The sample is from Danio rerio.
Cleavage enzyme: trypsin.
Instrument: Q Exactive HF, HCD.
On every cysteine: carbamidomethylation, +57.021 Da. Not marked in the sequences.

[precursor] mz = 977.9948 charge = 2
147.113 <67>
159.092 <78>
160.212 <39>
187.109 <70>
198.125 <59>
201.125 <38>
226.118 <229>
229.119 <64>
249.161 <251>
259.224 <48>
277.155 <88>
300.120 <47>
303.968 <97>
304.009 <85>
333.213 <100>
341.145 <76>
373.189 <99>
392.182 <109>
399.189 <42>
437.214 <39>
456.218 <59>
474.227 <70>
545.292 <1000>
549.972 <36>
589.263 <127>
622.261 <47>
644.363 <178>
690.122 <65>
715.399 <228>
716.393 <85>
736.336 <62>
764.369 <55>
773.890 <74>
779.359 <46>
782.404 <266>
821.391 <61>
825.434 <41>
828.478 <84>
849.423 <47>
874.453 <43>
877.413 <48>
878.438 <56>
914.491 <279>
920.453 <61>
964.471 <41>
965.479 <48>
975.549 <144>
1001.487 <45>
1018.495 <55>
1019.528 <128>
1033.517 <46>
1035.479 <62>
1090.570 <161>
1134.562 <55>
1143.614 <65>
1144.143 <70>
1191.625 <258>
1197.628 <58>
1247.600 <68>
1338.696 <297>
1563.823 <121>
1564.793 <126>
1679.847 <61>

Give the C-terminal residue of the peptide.
Lysine, i.e. K.

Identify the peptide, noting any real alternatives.
* YLDPQFTDFIAVPDSVK (99%)

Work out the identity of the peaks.
y_1 at 147.113; int(SV) at 187.109; int(PQ-CO) at 198.125; int(LD-CO) at 201.125; int(PQ) at 226.118; int(LD) at 229.119; a_2 at 249.161; b_2 at 277.155; int(PDS) at 300.120; y_3 at 333.213; int(DPQ) at 341.145; int(PQF) at 373.189; b_3 at 392.182; int(VPDS) at 399.189; y_5 at 545.292; int(PQFTD) at 589.263; y_6 at 644.363; y_7 at 715.399; int(PQFTDF) at 736.336; b_6 at 764.369; y_14-NH3(2+) at 773.890; y_14(2+) at 782.404; y_8 at 828.478; y_9 at 975.549; y_10 at 1090.570; y_11 at 1191.625; y_12 at 1338.696; y_14 at 1563.823

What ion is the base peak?
At m/z 545.292: y_5, corresponding to the last 5 residues (PDSVK), charge 1+.

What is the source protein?
Dynactin 3 (P22) (dctn3, Q6GQL6), residues 69 to 85.